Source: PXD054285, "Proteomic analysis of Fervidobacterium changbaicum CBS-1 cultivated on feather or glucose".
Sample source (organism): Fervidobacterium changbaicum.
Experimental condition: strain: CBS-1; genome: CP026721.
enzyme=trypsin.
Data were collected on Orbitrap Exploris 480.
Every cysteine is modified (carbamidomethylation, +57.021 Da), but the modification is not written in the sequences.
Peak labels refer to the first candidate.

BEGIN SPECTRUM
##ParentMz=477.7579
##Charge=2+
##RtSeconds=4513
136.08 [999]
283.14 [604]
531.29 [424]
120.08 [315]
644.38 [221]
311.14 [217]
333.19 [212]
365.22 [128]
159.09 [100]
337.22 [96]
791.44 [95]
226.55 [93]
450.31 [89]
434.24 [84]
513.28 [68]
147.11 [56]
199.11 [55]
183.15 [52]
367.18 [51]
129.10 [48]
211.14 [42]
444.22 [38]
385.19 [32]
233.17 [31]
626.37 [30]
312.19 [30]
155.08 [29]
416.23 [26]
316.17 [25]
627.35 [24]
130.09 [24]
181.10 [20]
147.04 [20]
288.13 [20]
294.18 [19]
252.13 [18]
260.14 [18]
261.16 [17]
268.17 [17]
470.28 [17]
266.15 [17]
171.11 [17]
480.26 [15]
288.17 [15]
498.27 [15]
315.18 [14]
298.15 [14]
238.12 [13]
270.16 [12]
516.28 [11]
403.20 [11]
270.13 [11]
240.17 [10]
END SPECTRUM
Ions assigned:
147.11 → y1+
333.19 → y2+
434.24 → y3+
531.29 → y4+
266.15 → y4++
644.38 → y5+
791.44 → y6+
311.14 → b2+
129.10 → y1-H2O+
130.09 → y1-NH3+
315.18 → y2-H2O+
316.17 → y2-NH3+
416.23 → y3-H2O+
513.28 → y4-H2O+
626.37 → y5-H2O+
627.35 → y5-NH3+
283.14 → a2+
171.11 → int(PT-CO)
181.10 → int(PT-H2O)
183.15 → int(LP-CO)
199.11 → int(PT)
211.14 → int(LP)
233.17 → int(FL-CO)
260.14 → int(TW-CO)
261.16 → int(FL)
288.13 → int(TW)
294.18 → int(LPT-H2O)
312.19 → int(LPT)
367.18 → int(PTW-H2O)
385.19 → int(PTW)
498.27 → int(LPTW)
120.08 → imm(F)
136.08 → imm(Y)
159.09 → imm(W)
Candidate: YFLPTWK - 0.99
PTMs: none | Elemental formula: C50H67N9O10 | Precursor neutral mass: 953.501 Da | Peptide ends: one end was not made by the enzyme | Order taken from the database: none